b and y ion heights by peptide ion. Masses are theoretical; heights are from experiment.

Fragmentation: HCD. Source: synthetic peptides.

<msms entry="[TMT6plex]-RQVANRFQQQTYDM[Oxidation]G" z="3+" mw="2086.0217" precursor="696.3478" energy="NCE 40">
<mass>223.07 338.10 386.27 477.79 551.33 615.36 679.39 743.42 793.94 932.98</mass>
<ab>82 28 52 52 42 90 100 66 44 64</ab>
<assignment>"y2" "y3" "b1" "b6 2+" "b7 2+" "b8 2+" "b9 2+" "b10 2+" "b11 2+" "b13 2+"</assignment>
</msms>

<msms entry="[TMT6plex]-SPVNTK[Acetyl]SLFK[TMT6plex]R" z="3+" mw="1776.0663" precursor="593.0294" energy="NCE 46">
<mass>175.12 266.69 317.20 340.23 396.77 414.26 440.28 513.32 525.34 532.38 575.86 627.37 632.88 679.45 682.42 728.41 730.94 792.53 879.56 898.52 985.55 1049.67 1150.71 1264.76</mass>
<ab>100 4 95 4 3 5 3 25 6 4 3 23 8 6 3 13 13 3 9 3 3 9 5 8</ab>
<assignment>"y1" "y2 2+" "b1" "y3 2+" "y4 2+" "b2" "y5 2+" "b3" "y6 2+" "y2" "y7 2+" "b4" "y8 2+" "y3" "y9 2+" "b5" "y10 2+" "y4" "y5" "b6" "b7" "y6" "y7" "y8"</assignment>
</msms>

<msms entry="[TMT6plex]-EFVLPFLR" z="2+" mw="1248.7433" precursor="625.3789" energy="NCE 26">
<mass>175.12 288.20 359.21 435.27 506.28 532.32 605.35 645.41 718.43 744.48 891.55 962.55 1075.64</mass>
<ab>100 5 58 1 20 21 36 15 80 12 29 25 24</ab>
<assignment>"y1" "y2" "b1" "y3" "b2" "y4" "b3" "y5" "b4" "y6" "y7" "b6" "b7"</assignment>
</msms>

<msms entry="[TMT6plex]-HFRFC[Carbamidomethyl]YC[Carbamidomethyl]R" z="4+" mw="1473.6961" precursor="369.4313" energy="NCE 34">
<mass>168.08 175.12 184.12 224.14 273.16 335.15 335.70 367.23 409.24 481.21 489.25 498.21 554.74 658.24 805.31</mass>
<ab>3 68 34 7 7 100 46 34 21 21 27 22 51 7 11</ab>
<assignment>"y2 2+" "y1" "b1 2+" "b3 3+" "b4 3+" "y2" "b3 2+" "b1" "b4 2+" "y6 2+" "b5 2+" "y3" "y7 2+" "y4" "y5"</assignment>
</msms>

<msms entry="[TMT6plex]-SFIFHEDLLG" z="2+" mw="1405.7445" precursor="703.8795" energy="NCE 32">
<mass>431.24 464.27 495.77 553.28 577.35 609.82 666.36 724.42 861.48 1105.55</mass>
<ab>8 2 9 100 7 23 4 16 2 1</ab>
<assignment>"b5 2+" "b2" "b6 2+" "b7 2+" "b3" "b8 2+" "b9 2+" "b4" "b5" "b7"</assignment>
</msms>

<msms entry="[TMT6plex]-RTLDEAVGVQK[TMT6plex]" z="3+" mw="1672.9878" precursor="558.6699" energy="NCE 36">
<mass>244.16 252.67 302.21 358.22 376.28 422.74 458.26 504.33 507.79 536.30 585.84 603.40 660.42 715.43 830.53 844.47 915.51 959.57 1014.58 1071.60</mass>
<ab>13 7 4 93 53 56 49 97 24 41 12 18 100 24 4 26 37 21 10 26</ab>
<assignment>"b2 2+" "y2 2+" "y3 2+" "b4 2+" "y1" "b5 2+" "b6 2+" "y2" "b7 2+" "b8 2+" "b9 2+" "y3" "y4" "b4" "y6" "b5" "b6" "y7" "b7" "b8"</assignment>
</msms>